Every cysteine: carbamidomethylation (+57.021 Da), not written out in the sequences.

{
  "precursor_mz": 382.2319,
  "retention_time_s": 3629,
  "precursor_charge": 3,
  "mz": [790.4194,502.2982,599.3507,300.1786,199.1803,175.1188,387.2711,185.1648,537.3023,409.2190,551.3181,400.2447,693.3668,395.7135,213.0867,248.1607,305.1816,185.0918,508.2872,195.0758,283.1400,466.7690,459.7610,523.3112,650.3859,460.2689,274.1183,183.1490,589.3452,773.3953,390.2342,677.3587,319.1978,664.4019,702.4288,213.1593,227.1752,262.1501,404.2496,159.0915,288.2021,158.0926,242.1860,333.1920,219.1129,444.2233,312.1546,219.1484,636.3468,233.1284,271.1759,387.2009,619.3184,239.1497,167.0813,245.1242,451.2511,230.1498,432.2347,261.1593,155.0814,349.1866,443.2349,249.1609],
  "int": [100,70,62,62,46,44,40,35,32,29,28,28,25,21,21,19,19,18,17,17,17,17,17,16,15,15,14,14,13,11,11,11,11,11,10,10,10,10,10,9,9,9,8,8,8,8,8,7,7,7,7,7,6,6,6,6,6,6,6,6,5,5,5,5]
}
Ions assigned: 175.1188 y1 +R; 262.1501 y2 +S; 409.2190 y3 +F; 508.2872 y4 +V; 636.3468 y5 +Q; 693.3668 y6 +G; 790.4194 y7 +P; 395.7135 y7^2; 459.7610 y8^2 +K; 227.1752 b2 +II; 158.0926 y1-17; 245.1242 y2-17; 619.3184 y5-17; 773.3953 y7-17; 387.2009 y7-17^2; 451.2511 y8-17^2; 199.1803 a2; 283.1400 internal PGQ
Peptide: IIKPGQVFSR [firm, 99%]
Formula: C53H89N15O13
Precursor mass error: -2.2 ppm
Backbone bonds with an ion: 8 of 9
Protein: NAD-dependent epimerase/dehydratase domain-containing protein (SPO3755, Q5LM08)
Taxon: Ruegeria pomeroyi
Stretches of unproven order: none

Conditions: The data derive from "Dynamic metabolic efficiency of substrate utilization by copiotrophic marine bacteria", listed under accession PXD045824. Species in the dataset: Alteromonas macleodii and Ruegeria pomeroyi DSS-3. Conditions of this sample: strain: DSS-3; material: cells; medium: glucose + acetate. The proteins underwent trypsin digestion. Data acquired on Orbitrap Fusion.